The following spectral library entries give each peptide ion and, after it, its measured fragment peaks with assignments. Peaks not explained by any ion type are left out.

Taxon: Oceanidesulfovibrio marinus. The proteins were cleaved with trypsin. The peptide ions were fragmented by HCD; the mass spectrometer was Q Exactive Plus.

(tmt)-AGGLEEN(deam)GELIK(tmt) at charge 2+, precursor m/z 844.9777
230.170 = 699 cleaved tag,
273.211 = 94 a1,
301.207 = 287 b1,
358.228 = 93 b2,
376.274 = 742 y1,
415.249 = 111 b3,
489.358 = 178 y2,
528.333 = 124 b4,
602.443 = 176 y3,
657.376 = 214 b5,
786.418 = 224 b6,
788.506 = 1000 y5,
835.974 = 157 parent-H2O(2+),
836.477 = 179 parent-H2O(2+) 13C,
901.445 = 956 b7,
903.536 = 197 y6,
1032.575 = 95 y7,
1087.509 = 105 b9,
1161.617 = 63 y8,
1200.593 = 89 b10,
1313.680 = 137 b11,
1388.743 = 67 y11,
1389.743 = 69 y11 13C
How sure: 0.99